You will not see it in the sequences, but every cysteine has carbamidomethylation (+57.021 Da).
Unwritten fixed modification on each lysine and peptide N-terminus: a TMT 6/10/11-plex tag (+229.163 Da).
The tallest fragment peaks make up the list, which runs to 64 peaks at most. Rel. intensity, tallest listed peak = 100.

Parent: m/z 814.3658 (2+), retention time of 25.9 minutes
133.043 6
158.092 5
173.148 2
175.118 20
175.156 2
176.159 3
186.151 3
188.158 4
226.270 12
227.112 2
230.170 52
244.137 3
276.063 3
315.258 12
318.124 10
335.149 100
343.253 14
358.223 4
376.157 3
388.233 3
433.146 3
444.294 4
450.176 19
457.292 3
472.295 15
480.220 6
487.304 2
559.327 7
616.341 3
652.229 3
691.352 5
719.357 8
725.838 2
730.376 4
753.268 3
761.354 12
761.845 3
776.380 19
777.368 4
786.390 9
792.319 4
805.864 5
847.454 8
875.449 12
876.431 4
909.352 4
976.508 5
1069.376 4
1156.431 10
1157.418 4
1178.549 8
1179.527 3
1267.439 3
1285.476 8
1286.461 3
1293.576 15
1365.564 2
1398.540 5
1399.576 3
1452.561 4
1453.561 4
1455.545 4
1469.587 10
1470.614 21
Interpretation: LESCGVTSDN(+0.98)CR
P(correct): 0.99
Chemical formula: C60[13C]4H107N18[15N]O26S2; Calculated monoisotopic mass: 1626.7181 Da; Error: -0.6 ppm; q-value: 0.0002; Source protein: Ribonuclease inhibitor (RNH1, P13489); Protein's organism: Homo sapiens; Measured neutral mass: 1626.717 Da; Order not shown by the fragments: S8-D9
Peak identities: y2 (335.15) | intact tag (230.17) | y1 (175.12) | y3 (450.18) | b5 (776.38) | b10 (1293.58) | b2 (472.30) | b1 (343.25) | b6 (875.45) | a1 (315.26) | y10 (1156.43) | y2-NH3 (318.12) | y11 (1285.48) | b4 (719.36) | b9 (1178.55) | a6 (847.45) | b3 (559.33) | immonium C(cam) (133.04) | y1-NH3 (158.09) | y3-NH3 (433.15) | int. N(+0.98)C (276.06) | y5 (652.23)

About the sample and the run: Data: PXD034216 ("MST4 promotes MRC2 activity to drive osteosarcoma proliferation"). Sample origin: Homo sapiens. Cell pellets lysed in SDT buffer, FASP trypsin digestion, TMT 6-plex labelling, high-pH reverse-phase fractionation, nanoLC C18 separation, Orbitrap data-dependent top10 HCD acquisition in positive mode. The sample: strain: SaOS-2; material: osteosarcoma cells; tmt mix: MST4 overexpression and empty vector control, three replicates each. Peptides were generated by digestion with trypsin. Spectra were recorded on Orbitrap Fusion using HCD fragmentation.